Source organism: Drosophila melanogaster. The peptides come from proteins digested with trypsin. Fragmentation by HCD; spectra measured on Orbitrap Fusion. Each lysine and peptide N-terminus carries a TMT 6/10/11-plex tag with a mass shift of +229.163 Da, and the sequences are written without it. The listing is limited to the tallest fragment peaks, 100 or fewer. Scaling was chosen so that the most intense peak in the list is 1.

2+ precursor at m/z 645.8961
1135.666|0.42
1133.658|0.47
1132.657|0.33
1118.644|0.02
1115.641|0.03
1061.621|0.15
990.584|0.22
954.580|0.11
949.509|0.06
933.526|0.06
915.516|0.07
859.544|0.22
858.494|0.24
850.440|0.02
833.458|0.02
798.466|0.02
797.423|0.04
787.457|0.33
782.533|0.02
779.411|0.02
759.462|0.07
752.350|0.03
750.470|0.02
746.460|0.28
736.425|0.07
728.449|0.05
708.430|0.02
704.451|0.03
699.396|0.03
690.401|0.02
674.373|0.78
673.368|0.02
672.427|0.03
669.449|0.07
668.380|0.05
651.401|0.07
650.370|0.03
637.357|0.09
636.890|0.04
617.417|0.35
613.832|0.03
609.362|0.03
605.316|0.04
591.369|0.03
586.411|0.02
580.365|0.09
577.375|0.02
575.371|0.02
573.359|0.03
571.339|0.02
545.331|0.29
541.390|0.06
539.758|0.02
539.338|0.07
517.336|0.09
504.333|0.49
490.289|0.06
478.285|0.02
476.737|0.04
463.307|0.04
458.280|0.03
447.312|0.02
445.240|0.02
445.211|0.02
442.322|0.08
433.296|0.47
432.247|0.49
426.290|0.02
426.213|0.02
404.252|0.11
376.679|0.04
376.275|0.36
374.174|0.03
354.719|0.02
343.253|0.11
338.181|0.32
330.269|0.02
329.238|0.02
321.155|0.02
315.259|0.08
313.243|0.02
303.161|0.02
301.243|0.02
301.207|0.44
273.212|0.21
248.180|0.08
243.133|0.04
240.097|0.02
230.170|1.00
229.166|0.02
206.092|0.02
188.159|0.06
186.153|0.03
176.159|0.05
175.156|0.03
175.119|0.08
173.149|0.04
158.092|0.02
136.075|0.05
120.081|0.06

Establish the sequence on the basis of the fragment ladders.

Neutral precursor mass: 1289.778 Da, from m/z 645.8961 at charge 2+.

The y ions, taken from the C-terminus, build up from water plus a proton (19.018):
y1 376.275: +357.257 = K(+229.16)
y2 433.296: +57.021 = G
y3 504.333: +71.037 = A
y4 617.417: +113.084 = L/I
y5 746.460: +129.043 = E
y6 859.544: +113.084 = L/I
y7 990.584: +131.040 = M
The last y ion falls 300.20 short of MH+, which corresponds to A with the terminal +229.16

b ladder, starting at 1.007 for a proton, read from the N-terminus:
b1 301.207: +300.200 = A with the terminal +229.16
b2 432.247: +131.040 = M
b3 545.331: +113.084 = L/I
b4 674.373: +129.042 = E
b5 787.457: +113.084 = L/I
b6 858.494: +71.037 = A
b7 915.516: +57.022 = G
Remainder from the last b ion to MH+ minus water: 357.26 = K(+229.16)

Spectrum assigned to AMLEIAGK (calc. 1289.778 Da). Telling L from I takes more than these masses.

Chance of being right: 0.99
Matched peaks:
* 230.17 = intact tag
* 243.13 = internal LE
* 273.21 = a1+
* 301.21 = b1+
* 374.17 = internal MLE
* 376.28 = y1+
* 404.25 = a2+
* 432.25 = b2+
* 433.30 = y2+
* 504.33 = y3+
* 517.34 = a3+
* 545.33 = b3+
* 617.42 = y4+
* 636.89 = parent-H2O++
* 674.37 = b4+
* 728.45 = y5-H2O+
* 746.46 = y5+
* 759.46 = a5+
* 787.46 = b5+
* 858.49 = b6+
* 859.54 = y6+
* 915.52 = b7+
* 990.58 = y7+
Apparently also in the isolation window: IVVQIGDYR [z=2] - y1+ 175.12, y2+ 338.18, b2+ 442.32, b3+ 541.39, b4+ 669.45, b5+ 782.53, y7+ 850.44, y8+ 949.51, b7+ 954.58